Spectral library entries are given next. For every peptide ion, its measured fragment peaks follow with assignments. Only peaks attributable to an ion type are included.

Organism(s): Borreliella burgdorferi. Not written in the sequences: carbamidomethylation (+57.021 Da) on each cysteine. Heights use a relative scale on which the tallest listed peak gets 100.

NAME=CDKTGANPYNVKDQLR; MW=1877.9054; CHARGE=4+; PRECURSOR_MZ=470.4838
# m/z | I [%] | label
133.043 | 12 | a1
136.076 | 15 | imm(Y)
175.119 | 13 | y1
233.129 | 29 | int(PY-28)
261.124 | 15 | int(PY)
276.065 | 8 | b2
278.114 | 11 | int(YN)
288.203 | 5 | y2
317.137 | 4 | b6(2+)
330.196 | 7 | y5(2+)
358.210 | 5 | int(KTGA)
365.646 | 5 | b7-17(2+)
375.167 | 30 | int(NPY)
378.209 | 30 | y9(3+)
379.730 | 6 | y6(2+)
399.236 | 4 | y3-17
404.160 | 4 | b3
416.262 | 30 | y3
428.239 | 6 | y7-17(2+)
436.752 | 23 | y7(2+)
474.236 | 6 | int(PYNV)
505.209 | 4 | b4
518.284 | 42 | y8(2+)
531.290 | 60 | y4
544.219 | 5 | b5-18
545.205 | 8 | b5-17
558.299 | 7 | y9-17(2+)
562.230 | 12 | b5
566.810 | 100 | y9(2+)
605.272 | 6 | a6
615.256 | 8 | b6-18
616.243 | 4 | b6-17
623.833 | 6 | y10(2+)
633.267 | 34 | b6
642.357 | 4 | y5-17
659.385 | 65 | y5
730.285 | 8 | b7-17
747.310 | 15 | b7
758.453 | 32 | y6
855.469 | 13 | y7-17
872.496 | 55 | y7
1018.533 | 5 | y8-17
1035.559 | 26 | y8
1132.612 | 7 | y9
Estimated confidence: 0.99